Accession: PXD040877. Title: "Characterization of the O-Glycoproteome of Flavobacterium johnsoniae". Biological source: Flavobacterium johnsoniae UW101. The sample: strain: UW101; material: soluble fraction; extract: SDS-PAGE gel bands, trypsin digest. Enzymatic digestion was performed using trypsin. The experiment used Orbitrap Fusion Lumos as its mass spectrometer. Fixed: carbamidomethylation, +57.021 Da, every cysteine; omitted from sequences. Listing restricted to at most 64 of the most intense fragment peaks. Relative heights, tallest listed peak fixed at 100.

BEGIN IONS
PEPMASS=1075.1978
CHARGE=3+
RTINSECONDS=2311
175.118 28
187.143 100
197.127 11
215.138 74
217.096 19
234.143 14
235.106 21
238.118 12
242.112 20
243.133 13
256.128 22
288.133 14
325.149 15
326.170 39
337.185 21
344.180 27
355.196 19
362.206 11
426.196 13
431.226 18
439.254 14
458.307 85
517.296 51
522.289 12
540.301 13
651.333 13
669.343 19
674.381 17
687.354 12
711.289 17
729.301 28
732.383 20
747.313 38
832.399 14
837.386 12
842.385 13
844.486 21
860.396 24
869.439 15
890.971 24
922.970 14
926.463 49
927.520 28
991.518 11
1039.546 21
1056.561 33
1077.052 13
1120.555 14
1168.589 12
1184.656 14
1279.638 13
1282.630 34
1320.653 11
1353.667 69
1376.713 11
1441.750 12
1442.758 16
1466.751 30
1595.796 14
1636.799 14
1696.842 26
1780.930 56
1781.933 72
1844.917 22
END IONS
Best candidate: TLFSAPGTSTSSEIPLEEQKEM(+15.99)GLTDGLIR (0.90)
PTMs: oxidation on M22; Theoretical neutral mass: 3222.5966 Da; Precursor mass error: -7.8 ppm; Backbone bonds with an ion: 10 of 29; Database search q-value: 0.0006; Taxon: Flavobacterium johnsoniae; Measured neutral mass: 3222.572 Da; Order not fixed by the main ion series: T1-L2, S4-I14, P15-E18, Q19-K20, G23-L24, T25-D26, G27-I29
Ion assignments: y1 = 175.118, a2 = 187.143, b2-18 = 197.127, b2 = 215.138, int(SAP-18) = 238.118, int(SAP) = 256.128, b3 = 362.206, b4-18 = 431.226, y4 = 458.307, y6 = 674.381, y8 = 844.486, y16-64^2 = 890.971, y16^2 = 922.970, y9-64 = 927.520, y9 = 991.518, y10-64 = 1056.561, y10 = 1120.555, y11-64 = 1184.656, y12 = 1376.713, y13-64 = 1441.750, y13-64 iso1 = 1442.758, y16-64 = 1780.930, y16-64 iso1 = 1781.933, y16 = 1844.917